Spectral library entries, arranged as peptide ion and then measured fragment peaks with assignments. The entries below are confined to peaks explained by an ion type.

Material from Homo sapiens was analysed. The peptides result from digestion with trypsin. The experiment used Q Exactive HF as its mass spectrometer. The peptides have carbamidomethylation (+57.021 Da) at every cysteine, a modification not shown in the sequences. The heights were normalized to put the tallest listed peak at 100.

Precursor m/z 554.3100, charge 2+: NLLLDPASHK
110.072 -- 14 = immonium H
129.102 -- 47 = y1-18
147.113 -- 11 = y1
199.181 -- 14 = int(LL-28)
200.139 -- 100 = a2
227.175 -- 16 = int(LL)
228.135 -- 48 = b2
284.171 -- 12 = y2
341.217 -- 24 = b3
539.296 -- 94 = y5
654.316 -- 15 = y6
767.415 -- 24 = y7
880.477 -- 40 = y8
Confidence: almost certain

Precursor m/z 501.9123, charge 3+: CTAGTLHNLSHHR
110.072 -- 100 = immonium H
133.043 -- 39 = a1
175.119 -- 70 = y1
197.129 -- 10 = int(TL-18)
215.138 -- 26 = int(TL)
225.124 -- 8 = y3^2
234.089 -- 39 = a2
244.075 -- 11 = b2-18
312.176 -- 24 = y2
442.216 -- 8 = y7-17^2
449.235 -- 10 = y3
450.731 -- 38 = y7^2
507.268 -- 10 = y8^2
536.269 -- 43 = y4
586.300 -- 28 = y10^2
612.811 -- 6 = y11-18^2
613.309 -- 8 = y11-17^2
621.826 -- 36 = y11^2
649.349 -- 34 = y5
763.403 -- 60 = y6
900.449 -- 38 = y7
Confidence: almost certain

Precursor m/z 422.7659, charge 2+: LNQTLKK
101.071 -- 9 = immonium Q
129.102 -- 100 = y1-18
130.086 -- 35 = y1-17
147.113 -- 67 = y1
200.139 -- 6 = a2
211.108 -- 9 = b2-17
228.135 -- 20 = b2
275.207 -- 22 = y2
328.201 -- 4 = a3
356.193 -- 5 = b3
366.224 -- 8 = y6^2
414.252 -- 6 = precursor-17^2
439.229 -- 6 = b4-18
489.339 -- 9 = y4
599.386 -- 7 = y5-18
600.374 -- 16 = y5-17
617.395 -- 16 = y5
714.408 -- 18 = y6-17
731.438 -- 49 = y6
Confidence: almost certain